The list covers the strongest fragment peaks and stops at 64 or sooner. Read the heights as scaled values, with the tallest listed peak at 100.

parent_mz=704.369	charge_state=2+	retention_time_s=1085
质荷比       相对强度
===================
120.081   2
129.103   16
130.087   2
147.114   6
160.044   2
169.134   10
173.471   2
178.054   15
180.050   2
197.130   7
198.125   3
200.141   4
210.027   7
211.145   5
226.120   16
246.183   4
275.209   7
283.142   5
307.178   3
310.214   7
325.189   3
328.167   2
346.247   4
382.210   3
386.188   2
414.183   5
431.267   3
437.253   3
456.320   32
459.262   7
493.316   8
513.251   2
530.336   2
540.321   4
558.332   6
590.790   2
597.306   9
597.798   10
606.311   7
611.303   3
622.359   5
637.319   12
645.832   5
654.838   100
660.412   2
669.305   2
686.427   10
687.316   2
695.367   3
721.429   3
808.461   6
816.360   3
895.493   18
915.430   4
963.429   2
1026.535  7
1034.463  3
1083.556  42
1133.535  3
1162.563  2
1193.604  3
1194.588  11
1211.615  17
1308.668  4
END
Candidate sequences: {"VPQGMSSVEFAKK": "99%"}
Matched intensity: 72%; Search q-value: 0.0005; Protein: LL-diaminopimelate aminotransferase (dapC, Q1Q3U7); Protein's organism: Kuenenia stuttgartiensis; Neutral mass: 1406.723 Da
Fragment matches: {"147.114": "y1+", "275.209": "y2+", "346.247": "y3+", "493.316": "y4+", "622.359": "y5+", "721.429": "y6+", "808.461": "y7+", "895.493": "y8+", "1026.535": "y9+", "1083.556": "y10+", "1211.615": "y11+", "606.311": "y11++", "1308.668": "y12+", "654.838": "y12++", "197.130": "b2+", "325.189": "b3+", "382.210": "b4+", "513.251": "b5+", "687.316": "b7+", "915.430": "b9+", "1133.535": "b11+", "129.103": "y1-H2O+", "130.087": "y1-NH3+", "1193.604": "y11-H2O+", "1194.588": "y11-NH3+", "597.306": "y11-H2O++", "597.798": "y11-NH3++", "645.832": "y12-H2O++", "307.178": "b3-H2O+", "669.305": "b7-H2O+", "169.134": "a2+", "695.367": "p-H2O++", "198.125": "int(PQ-CO)", "200.141": "int(AK)", "226.120": "int(PQ)", "283.142": "int(PQG)", "414.183": "int(PQGM)", "120.081": "imm F"}

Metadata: Sample source (organism): Candidatus Kuenenia stuttgartensis. Sample details: run type: fraction series; strain: CSTR1; material: cell extract; extract: size exclusion fraction F17 (0.5 mL); fraction: F17. The digesting enzyme was trypsin. These are HCD spectra acquired on Orbitrap Fusion.